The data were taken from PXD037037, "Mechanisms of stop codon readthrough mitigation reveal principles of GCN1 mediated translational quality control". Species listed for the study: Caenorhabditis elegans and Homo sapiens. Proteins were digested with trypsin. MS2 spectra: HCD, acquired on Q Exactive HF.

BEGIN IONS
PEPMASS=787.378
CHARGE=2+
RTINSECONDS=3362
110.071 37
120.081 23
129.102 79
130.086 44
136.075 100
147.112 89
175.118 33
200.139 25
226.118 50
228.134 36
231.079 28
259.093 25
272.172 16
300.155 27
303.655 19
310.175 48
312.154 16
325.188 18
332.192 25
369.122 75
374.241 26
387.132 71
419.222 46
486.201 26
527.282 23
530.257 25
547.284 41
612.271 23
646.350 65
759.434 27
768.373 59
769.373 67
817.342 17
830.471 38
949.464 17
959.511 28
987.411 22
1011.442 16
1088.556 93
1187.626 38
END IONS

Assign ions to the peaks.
{"147.112": "y1 +K", "332.192": "y3 +GQ", "419.222": "y4 +S", "547.284": "y5 +Q", "646.350": "y6 +V", "759.434": "y7 +I", "830.471": "y8 +A", "959.511": "y9 +E", "1088.556": "y10 +E", "1187.626": "y11 +V", "387.132": "b3 +C(+57.02)PQ(+0.98)", "486.201": "b4 +V", "129.102": "y1-H2O", "130.086": "y1-NH3", "530.257": "y5-NH3", "369.122": "b3-H2O", "200.139": "internal VQ-CO", "228.134": "internal VQ", "259.093": "internal EE"}

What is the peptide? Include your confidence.
C(+57.02)PQ(+0.98)VEEAIVQSGQK
Probability: 95%
Not ruled out: none close

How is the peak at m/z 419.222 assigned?
At m/z 419.222 the ion is y4, which denotes the last 4 residues (SGQK), charge 1+.

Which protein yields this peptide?
Guanine nucleotide-binding protein-like 3 (GNL3, Q9BVP2, Homo sapiens), residues 158 to 171.

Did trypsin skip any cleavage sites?
Zero missed sites.

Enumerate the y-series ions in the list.
y1, y3, y4, y5, y6, y7, y8, y9, y10 and y11.